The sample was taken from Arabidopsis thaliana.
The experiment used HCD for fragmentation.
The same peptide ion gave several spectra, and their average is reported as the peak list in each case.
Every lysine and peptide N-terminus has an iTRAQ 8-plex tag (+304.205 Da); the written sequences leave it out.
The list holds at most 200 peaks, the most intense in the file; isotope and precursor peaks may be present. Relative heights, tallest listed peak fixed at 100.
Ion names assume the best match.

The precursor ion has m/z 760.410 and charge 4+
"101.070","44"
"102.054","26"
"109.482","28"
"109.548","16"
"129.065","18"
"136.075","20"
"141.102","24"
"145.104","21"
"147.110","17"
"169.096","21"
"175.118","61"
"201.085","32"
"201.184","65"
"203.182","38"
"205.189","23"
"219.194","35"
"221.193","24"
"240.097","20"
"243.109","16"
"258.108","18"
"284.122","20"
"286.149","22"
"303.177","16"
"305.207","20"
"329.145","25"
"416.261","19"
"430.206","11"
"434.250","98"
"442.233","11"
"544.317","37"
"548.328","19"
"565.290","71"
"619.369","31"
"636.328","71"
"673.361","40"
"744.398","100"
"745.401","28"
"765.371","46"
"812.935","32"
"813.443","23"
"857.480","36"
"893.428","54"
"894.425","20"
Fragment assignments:
- 175.118: y1 +R
- 303.177: y2 +Q
- 416.261: y3 +L
- 544.317: y4 +Q
- 673.361: y5 +E
- 744.398: y6 +A
- 857.480: y7 +L
- 434.250: b1 +E
- 565.290: b2 +M
- 636.328: b3 +A
- 765.371: b4 +E
- 893.428: b5 +Q
- 812.935: b9^2+
- 286.149: y2-NH3
- 141.102: internal PA-CO
- 169.096: internal PA
- 201.085: internal AE
- 240.097: internal EQ-H2O
- 243.109: internal NQ
- 258.108: internal EQ
- 284.122: internal DPA
- 329.145: internal AEQ
- 430.206: internal PAFN
- 442.233: internal AEQI
- 548.328: internal KD
- 619.369: internal AKD
- 101.070: Q immonium
- 102.054: E immonium
- 305.207: intact tag
- 745.401: y6 M+1
- 813.443: b9^2+ M+1
- 894.425: b5 M+1
Best candidate: EMAEQIAKDPAFNQLAEQLQR, firm, 99%
Mods: only the fixed ones
Chemical formula: C118[13C]14H216N36[15N]2O41S
Calculated monoisotopic mass: 3037.6116 Da
Matched intensity: 78%
Backbone bonds with an ion: 13 of 20
Source protein: Ankyrin repeat domain-containing protein 2A (AKR2A, Q9SAR5)
Position in protein: 63-83
Organism: Arabidopsis thaliana
Order not fixed by the main ion series: I6-D9, P10-Q14